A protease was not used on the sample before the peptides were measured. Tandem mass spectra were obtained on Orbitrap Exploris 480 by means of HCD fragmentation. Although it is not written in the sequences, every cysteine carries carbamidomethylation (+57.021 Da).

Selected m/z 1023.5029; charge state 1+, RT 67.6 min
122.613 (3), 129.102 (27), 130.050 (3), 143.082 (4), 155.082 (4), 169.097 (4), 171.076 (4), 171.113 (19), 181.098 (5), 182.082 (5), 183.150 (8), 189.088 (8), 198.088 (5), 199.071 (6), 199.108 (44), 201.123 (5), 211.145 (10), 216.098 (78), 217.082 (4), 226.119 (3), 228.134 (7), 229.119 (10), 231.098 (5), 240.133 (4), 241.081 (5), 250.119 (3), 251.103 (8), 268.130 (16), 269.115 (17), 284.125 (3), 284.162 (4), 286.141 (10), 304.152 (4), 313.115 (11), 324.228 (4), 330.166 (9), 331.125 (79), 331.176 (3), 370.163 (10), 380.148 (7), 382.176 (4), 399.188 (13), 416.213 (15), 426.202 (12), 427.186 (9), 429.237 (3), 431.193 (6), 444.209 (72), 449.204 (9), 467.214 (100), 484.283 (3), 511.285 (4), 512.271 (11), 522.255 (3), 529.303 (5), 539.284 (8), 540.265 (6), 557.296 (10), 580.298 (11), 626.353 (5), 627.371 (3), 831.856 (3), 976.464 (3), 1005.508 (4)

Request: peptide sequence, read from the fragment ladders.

With m/z 1023.5029 and charge 1+, the precursor has a neutral mass of 1022.496 Da.

The y series is read from the C-terminus and starts from water plus a proton (19.018):
y1 182.082: +163.064 = Y
y2 269.115: +87.033 = S
y3 370.163: +101.048 = T
y4 467.214: +97.051 = P
y5 580.298: +113.084 = L/I
End of the y ladder to MH+: 443.20 = a stretch of undetermined residues

Reading from the N-terminal end, the b series starts at a proton (1.007):
b2 216.098: +215.091 = a mass that would fit N + T, or Q + S
b3 331.125: +115.027 = D
b4 444.209: +113.084 = L/I
b5 557.296: +113.087 = L/I

Result: <215.091>DLLPTSY, incomplete where a mass is shown. L = Leu or Ile.

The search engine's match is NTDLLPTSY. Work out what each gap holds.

215.091 = NT (calculated 215.091)
Whole peptide: calculated 1022.492 Da, measured 1022.496.

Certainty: confident
Annotation: TS-H2O internal = 171.076 | PT-CO internal = 171.113 | PT-H2O internal = 181.098 | y1 = 182.082 | LP-CO internal = 183.150 | TS internal = 189.088 | TD-H2O internal = 199.071 | PT internal = 199.108 | DL-CO internal = 201.123 | LP internal = 211.145 | b2 = 216.098 | TD internal = 217.082 | DL internal = 229.119 | y2-H2O = 251.103 | PTS-H2O internal = 268.130 | y2 = 269.115 | PTS internal = 286.141 | LLP internal = 324.228 | TDL internal = 330.166 | b3 = 331.125 | y3 = 370.163 | a4 = 416.213 | b4-H2O = 426.202 | b4-NH3 = 427.186 | b4 = 444.209 | y4-H2O = 449.204 | y4 = 467.214 | a5 = 529.303 | b5-H2O = 539.284 | b5-NH3 = 540.265 | b5 = 557.296 | y5 = 580.298